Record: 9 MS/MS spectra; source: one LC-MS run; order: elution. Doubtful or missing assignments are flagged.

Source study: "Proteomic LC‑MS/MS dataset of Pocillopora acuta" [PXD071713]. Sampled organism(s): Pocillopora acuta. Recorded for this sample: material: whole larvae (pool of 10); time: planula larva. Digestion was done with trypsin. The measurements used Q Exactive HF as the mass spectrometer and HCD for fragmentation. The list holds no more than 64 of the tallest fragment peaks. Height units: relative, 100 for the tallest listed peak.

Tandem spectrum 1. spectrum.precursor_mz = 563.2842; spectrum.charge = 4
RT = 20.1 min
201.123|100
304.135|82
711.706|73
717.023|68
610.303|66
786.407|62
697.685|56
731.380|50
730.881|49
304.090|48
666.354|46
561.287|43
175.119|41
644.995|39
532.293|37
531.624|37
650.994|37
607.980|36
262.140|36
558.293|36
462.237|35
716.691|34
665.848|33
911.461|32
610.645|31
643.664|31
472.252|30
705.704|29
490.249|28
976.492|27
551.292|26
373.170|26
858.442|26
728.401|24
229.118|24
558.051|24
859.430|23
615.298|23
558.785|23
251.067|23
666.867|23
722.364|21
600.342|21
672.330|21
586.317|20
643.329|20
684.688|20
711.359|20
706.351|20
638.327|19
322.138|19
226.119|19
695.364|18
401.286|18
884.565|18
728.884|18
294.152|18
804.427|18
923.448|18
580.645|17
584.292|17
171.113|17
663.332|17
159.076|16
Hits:
1) TGYVYRNPEVFHGEKPAER as its M+1 isotope (confidence 98%)
Fragment ions: 159.08 = b2; 175.12 = y1; 322.14 = b3; 462.24 = y8^2; 472.25 = y4; 600.34 = y5; 610.30 = y15^3; 643.33 = y16^3; 643.66 = y16^3 iso1; 697.69 = y17^3; 716.69 = y18^3; 717.02 = y18^3 iso1; 722.36 = b6-18; 786.41 = y7

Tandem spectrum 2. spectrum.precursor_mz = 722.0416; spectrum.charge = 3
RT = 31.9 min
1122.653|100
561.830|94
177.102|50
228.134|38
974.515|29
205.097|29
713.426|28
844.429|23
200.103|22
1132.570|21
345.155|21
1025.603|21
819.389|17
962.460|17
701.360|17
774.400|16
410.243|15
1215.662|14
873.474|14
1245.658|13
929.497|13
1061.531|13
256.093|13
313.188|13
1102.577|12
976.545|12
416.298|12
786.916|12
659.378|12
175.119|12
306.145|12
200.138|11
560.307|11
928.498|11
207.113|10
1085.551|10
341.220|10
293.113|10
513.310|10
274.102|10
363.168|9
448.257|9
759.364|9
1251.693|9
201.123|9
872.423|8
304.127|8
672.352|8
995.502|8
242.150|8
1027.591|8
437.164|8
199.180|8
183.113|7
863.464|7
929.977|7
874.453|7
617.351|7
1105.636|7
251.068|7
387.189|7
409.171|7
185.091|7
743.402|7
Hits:
1) GFTGIDSAYEPPSKPELNLK as its M+1 isotope (confidence 99%)
Fragment ions: 177.10 = a2; 185.09 = internal-PS; 200.14 = internal-LN-28; 205.10 = b2; 228.13 = internal-LN; 256.09 = internal-DSA-18; 274.10 = internal-DSA; 293.11 = internal-YE; 306.15 = b3; 313.19 = internal-PSK; 341.22 = internal-LNL; 345.16 = b4-18; 363.17 = b4; 387.19 = internal-TGID; 410.24 = internal-PPSK; 437.16 = internal-DSAY; 513.31 = y9^2; 561.83 = y10^2; 617.35 = y11-18^2; 713.43 = y6; 743.40 = y13^2; 786.92 = y14^2; 844.43 = y15^2; 929.50 = y17^2; 1025.60 = y9; 1105.64 = y10-17; 1122.65 = y10; 1251.69 = y11

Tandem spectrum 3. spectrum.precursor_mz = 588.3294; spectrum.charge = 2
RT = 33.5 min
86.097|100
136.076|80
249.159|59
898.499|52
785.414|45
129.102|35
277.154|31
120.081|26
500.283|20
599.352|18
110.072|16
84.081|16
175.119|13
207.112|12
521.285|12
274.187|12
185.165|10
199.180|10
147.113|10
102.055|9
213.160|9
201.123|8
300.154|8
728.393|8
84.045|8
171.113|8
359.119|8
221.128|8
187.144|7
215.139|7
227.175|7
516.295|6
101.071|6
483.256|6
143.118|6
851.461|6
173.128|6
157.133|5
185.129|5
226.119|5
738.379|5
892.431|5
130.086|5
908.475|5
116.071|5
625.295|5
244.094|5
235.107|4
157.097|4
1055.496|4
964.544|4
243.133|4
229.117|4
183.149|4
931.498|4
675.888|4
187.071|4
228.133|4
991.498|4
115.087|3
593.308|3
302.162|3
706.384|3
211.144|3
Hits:
1) YLLGEVPEVR as its M+1 isotope (confidence 99%)
Fragment ions: 84.05 = imm E-18; 86.10 = imm L/I; 102.06 = imm E; 136.08 = imm Y; 143.12 = internal-LG-28; 171.11 = internal-LG; 175.12 = y1; 187.07 = internal-GE; 199.18 = internal-LL-28; 201.12 = internal-EV-28; 227.18 = internal-LL; 229.12 = internal-EV; 249.16 = a2; 274.19 = y2; 277.15 = b2; 300.15 = internal-LGE; 483.26 = y4-17; 500.28 = y4; 599.35 = y5; 728.39 = y6; 785.41 = y7; 898.50 = y8

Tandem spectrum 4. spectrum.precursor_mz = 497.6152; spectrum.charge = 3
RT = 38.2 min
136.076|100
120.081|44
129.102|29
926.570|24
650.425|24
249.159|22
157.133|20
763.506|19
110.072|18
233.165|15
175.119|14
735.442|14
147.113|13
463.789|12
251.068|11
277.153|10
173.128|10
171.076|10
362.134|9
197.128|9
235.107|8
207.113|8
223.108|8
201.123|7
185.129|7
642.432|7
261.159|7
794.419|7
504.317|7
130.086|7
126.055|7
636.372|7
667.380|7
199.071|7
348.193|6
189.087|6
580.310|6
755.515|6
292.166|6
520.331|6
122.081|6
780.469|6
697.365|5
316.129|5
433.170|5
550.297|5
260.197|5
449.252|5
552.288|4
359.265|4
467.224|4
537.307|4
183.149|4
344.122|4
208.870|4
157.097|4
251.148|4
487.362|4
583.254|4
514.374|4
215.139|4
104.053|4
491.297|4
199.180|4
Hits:
1) ESYAIYIYKVLK as its M+1 isotope (confidence 99%)
Fragment ions: 129.10 = y1-18; 130.09 = y1-17; 136.08 = imm Y; 147.11 = y1; 189.09 = a2; 199.07 = b2-18; 260.20 = y2; 348.19 = internal-YAI; 359.27 = y3; 362.13 = b3-18; 433.17 = b4-18; 463.79 = y7^2; 487.36 = y4; 504.32 = internal-IYKV; 520.33 = y8^2; 650.43 = y5; 763.51 = y6; 926.57 = y7

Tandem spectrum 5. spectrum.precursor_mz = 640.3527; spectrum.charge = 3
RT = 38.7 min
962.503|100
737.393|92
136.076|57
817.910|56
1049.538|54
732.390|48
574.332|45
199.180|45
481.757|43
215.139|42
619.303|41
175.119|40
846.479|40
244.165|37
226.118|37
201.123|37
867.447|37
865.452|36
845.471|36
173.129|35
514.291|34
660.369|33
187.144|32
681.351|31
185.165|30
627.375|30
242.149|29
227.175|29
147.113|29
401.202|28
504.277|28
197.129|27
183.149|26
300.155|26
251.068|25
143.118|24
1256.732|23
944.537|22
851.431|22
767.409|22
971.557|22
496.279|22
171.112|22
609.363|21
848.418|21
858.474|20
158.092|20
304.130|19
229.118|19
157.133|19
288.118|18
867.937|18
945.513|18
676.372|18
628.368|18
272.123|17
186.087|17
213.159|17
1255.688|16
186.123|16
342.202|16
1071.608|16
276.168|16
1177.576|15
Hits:
1) LTADLILQSPQYTNALR as its M+2 isotope (confidence 98%)
Fragment ions: 136.08 = imm Y; 158.09 = y1-17; 175.12 = y1; 187.14 = a2; 197.13 = b2-18; 215.14 = b2; 288.12 = internal-TAD; 300.16 = internal-ADL; 342.20 = internal-DLI; 401.20 = b4; 481.76 = y8^2; 496.28 = b5-18; 514.29 = b5; 574.33 = y5; 609.36 = b6-18; 627.38 = b6; 737.39 = y6; 848.42 = y7-17; 865.45 = y7; 962.50 = y8; 1049.54 = y9

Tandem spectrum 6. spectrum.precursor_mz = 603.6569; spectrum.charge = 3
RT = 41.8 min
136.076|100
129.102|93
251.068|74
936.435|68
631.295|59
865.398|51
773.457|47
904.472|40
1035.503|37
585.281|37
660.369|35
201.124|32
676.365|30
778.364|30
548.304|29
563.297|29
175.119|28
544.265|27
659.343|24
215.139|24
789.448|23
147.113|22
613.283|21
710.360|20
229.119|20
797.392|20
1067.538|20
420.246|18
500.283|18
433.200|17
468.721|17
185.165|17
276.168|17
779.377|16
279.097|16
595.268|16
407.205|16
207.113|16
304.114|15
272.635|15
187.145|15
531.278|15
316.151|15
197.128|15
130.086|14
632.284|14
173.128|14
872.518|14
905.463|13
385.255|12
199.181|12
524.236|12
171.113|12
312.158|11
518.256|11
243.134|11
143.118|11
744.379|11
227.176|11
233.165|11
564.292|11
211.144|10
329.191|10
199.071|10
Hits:
1) VGFKDIIVASFSHMTR as its M+1 isotope (confidence 99%)
Fragment ions: 129.10 = a2; 143.12 = internal-VA-28; 171.11 = internal-VA; 175.12 = y1; 199.18 = internal-II-28; 201.12 = internal-DI-28; 227.18 = internal-II; 229.12 = internal-DI; 272.64 = y4^2; 276.17 = y2; 316.15 = y5^2; 407.21 = y3; 433.20 = y7^2; 468.72 = y8^2; 518.26 = y9^2; 544.27 = y4; 613.28 = y5-18; 631.30 = y5; 660.37 = b6; 744.38 = y13-17^2; 773.46 = b7; 778.36 = y6; 865.40 = y7; 872.52 = b8; 904.47 = p^2; 936.44 = y8; 1035.50 = y9

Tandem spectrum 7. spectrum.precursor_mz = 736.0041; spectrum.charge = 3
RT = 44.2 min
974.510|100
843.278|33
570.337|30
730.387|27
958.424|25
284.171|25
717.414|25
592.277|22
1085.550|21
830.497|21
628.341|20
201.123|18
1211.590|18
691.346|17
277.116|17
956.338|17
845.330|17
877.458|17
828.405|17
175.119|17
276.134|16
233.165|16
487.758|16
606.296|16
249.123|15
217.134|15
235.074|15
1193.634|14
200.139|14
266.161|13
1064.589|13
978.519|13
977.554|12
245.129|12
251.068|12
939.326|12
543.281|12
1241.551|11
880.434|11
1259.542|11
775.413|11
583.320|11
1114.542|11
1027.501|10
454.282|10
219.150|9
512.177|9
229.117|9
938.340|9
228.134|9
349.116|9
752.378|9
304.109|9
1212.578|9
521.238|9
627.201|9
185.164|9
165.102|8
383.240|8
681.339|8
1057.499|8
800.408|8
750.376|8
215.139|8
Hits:
1) M(ox)SNYDTDLFQPFFEAVHK as its M+1 isotope (confidence 99%)
Fragment ions: 235.07 = b2; 266.16 = y2-18; 284.17 = y2; 349.12 = b3; 383.24 = y3; 454.28 = y4; 487.76 = y8^2; 512.18 = b4; 521.24 = internal-PFFE; 543.28 = y9-17^2; 583.32 = y5; 592.28 = internal-PFFEA; 627.20 = b5; 691.35 = internal-PFFEAV; 730.39 = y6; 843.28 = b7; 877.46 = y7; 939.33 = b8-17; 974.51 = y8; 1085.55 = y9-17

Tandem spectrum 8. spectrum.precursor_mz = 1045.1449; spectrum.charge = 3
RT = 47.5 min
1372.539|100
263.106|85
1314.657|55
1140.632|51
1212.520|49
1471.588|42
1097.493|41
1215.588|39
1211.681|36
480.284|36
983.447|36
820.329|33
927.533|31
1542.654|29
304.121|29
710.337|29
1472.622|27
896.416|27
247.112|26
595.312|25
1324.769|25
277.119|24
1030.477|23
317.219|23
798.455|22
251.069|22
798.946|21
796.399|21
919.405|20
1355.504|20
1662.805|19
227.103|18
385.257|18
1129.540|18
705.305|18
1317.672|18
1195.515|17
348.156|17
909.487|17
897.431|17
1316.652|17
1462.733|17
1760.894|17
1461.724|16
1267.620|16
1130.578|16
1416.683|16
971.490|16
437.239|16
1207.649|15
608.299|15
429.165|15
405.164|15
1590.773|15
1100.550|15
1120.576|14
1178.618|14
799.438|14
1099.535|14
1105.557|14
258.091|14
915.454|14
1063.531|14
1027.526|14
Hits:
1) GKPLPESDYLDVFEAVC(cam)DNSWDDYGIK as its M+1 isotope (confidence 99%)
Fragment ions: 317.22 = y3; 348.16 = internal-FEA; 429.17 = internal-PESD; 437.24 = internal-PLPE; 480.28 = y4; 595.31 = y5; 608.30 = b11^2; 705.31 = internal-PESDYL; 710.34 = y6; 896.42 = y7; 983.45 = y8; 1097.49 = y9; 1212.52 = y10; 1215.59 = b11; 1314.66 = b12; 1372.54 = y11; 1461.72 = b13; 1462.73 = b13 iso1; 1542.65 = y13; 1590.77 = b14; 1760.89 = b16

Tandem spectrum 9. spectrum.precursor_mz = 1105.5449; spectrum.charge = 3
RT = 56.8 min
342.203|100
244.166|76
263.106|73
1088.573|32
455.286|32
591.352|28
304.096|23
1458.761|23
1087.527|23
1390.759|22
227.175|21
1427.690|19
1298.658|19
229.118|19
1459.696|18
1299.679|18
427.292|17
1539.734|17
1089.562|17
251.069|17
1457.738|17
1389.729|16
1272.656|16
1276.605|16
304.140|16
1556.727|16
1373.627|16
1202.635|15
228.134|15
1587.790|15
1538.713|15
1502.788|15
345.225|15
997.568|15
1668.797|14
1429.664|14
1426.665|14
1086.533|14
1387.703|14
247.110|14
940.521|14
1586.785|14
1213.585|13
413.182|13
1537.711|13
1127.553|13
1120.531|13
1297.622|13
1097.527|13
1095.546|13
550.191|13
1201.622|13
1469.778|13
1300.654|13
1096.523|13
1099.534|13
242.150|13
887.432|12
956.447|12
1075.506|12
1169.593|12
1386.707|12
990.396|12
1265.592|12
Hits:
1) LIDILGAEDDVVMQYVFNM(ox)LESEKSPDPK as its M+3 isotope (confidence 70%)
2) LIDILGAEDDVVMQYVFN(deam)M(ox)LESEKSPDPK as its M+2 isotope (confidence 15%)
Fragment ions (best match): 227.18 = b2; 242.15 = internal-LGA; 244.17 = y2; 342.20 = b3; 427.29 = a4; 455.29 = b4; 1120.53 = y19-17^2; 1276.61 = y11; 1373.63 = y12-17; 1537.71 = y13; 1538.71 = y13 iso1